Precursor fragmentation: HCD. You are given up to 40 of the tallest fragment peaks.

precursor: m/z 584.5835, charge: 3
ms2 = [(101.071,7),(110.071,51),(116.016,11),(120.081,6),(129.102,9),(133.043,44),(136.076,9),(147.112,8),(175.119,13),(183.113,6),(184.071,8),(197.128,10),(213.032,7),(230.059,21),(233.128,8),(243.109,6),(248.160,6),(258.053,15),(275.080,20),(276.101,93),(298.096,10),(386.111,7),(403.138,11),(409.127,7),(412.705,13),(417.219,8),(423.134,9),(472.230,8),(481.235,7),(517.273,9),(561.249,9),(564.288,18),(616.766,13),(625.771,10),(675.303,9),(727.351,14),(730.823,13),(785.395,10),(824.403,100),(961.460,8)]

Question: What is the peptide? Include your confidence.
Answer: C[Carbamidomethyl]NQVEC[Carbamidomethyl]HPYFNQR
Certainty: 0.99
Competing matches: n/a

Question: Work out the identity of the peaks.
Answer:
ion	m/z
Imm-Q	101.071
Imm-H	110.071
Imm-F	120.081
a1	133.043
Imm-Y	136.076
y1	175.119
int(NQ)	243.109
b2-NH3	258.053
b2	275.080
int(C[Carbamidomethyl]H)	298.096
b3-NH3	386.111
b3	403.138
y6++	412.705
y3	417.219
y7++	481.235
y8++	561.249
y4	564.288
y9-H2O++	616.766
y9++	625.771
y10++	675.303
y5	727.351
y11-NH3++	730.823
y6	824.403
y7	961.460

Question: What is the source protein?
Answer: Aldo-keto reductase family 1 member C1 (AKR1C1, Q04828), residues 188 to 200 (other genes whose proteins hold it: 1).

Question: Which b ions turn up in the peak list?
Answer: b2 and b3.

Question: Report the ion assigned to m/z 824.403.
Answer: Assignment for m/z 824.403: y6, i.e. the last 6 residues (PYFNQR), charge 1+.

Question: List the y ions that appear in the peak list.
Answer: y1, y3, y4, y5, y6, y7, y8, y9 and y10.